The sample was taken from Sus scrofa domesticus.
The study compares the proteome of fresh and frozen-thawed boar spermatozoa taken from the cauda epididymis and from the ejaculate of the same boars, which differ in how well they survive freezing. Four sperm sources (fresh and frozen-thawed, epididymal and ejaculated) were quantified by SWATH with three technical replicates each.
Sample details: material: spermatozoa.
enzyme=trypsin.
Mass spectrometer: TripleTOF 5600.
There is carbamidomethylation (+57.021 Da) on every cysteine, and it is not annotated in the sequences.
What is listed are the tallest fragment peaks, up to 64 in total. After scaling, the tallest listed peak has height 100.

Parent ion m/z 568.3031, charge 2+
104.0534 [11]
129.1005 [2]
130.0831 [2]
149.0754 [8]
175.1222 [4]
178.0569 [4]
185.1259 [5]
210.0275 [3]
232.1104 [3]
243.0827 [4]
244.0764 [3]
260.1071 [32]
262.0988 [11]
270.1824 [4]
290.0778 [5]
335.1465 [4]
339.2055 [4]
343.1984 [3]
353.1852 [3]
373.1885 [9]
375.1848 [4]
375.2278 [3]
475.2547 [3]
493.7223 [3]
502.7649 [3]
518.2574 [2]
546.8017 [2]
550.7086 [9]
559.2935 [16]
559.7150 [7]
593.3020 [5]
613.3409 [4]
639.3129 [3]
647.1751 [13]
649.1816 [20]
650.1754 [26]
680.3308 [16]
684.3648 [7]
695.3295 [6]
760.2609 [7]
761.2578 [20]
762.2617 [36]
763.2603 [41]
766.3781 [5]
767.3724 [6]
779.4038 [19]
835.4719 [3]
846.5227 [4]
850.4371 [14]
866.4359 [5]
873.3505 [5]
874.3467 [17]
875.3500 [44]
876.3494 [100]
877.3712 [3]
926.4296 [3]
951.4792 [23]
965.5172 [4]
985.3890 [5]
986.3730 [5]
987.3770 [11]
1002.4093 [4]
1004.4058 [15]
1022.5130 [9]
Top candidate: IATAVSSMVEK
Assignment confidence: very strong
Precursor mass error: -3.4 ppm; Share of listed intensity explained: 19%; Observed mass: 1134.592 Da; Stretches of unproven order: S7-M8, V9-K11
Fragment matches:
immonium M 104.0534
b2 185.1259
b4-H2O 339.2055
y3 375.2278
y10-H2O++ 502.7649
precursor-H2O++ 559.2935
y5 593.3020
y6 680.3308
y7 779.4038
y8 850.4371
y9 951.4792
y10 1022.5130